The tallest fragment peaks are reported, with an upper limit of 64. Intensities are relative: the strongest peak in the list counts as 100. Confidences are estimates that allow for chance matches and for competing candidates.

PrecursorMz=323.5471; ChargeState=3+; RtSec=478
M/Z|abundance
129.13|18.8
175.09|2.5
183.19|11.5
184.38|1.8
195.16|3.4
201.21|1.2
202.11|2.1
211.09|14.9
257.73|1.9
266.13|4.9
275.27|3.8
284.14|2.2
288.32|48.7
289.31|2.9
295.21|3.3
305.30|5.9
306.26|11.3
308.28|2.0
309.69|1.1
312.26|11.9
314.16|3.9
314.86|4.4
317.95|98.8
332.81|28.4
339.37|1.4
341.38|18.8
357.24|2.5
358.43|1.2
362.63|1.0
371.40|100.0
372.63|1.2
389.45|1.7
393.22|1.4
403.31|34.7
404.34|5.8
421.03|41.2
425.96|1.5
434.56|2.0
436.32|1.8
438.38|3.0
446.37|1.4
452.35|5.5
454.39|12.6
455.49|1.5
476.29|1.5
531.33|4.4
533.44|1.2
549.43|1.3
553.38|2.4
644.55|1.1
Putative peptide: KVPLKDLR
Conf.: 0.99
Modifications: none
Molecular formula: C44H81N13O11
Monoisotopic mass: 967.6179 Da
Bonds covered: 6 of 7
Order taken from the database: P3-L4
Peaks accounted for:
y(1)+	175.09
y(2)+	288.32
y(3)+	403.31
y(4)+	531.33
y(4)++	266.13
y(6)++	371.40
y(7)++	421.03
b(4)+	438.38
b(6)++	341.38
precursor-H2O+++	317.95
y(3)+ isotope	404.34

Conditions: The sample material stems from Magallana gigas. Sample details: material: gill mitochondria. Protein digestion was performed with trypsin. Fragment ions were generated by CID. MS2 resolution: low (0.5 m/z tolerance).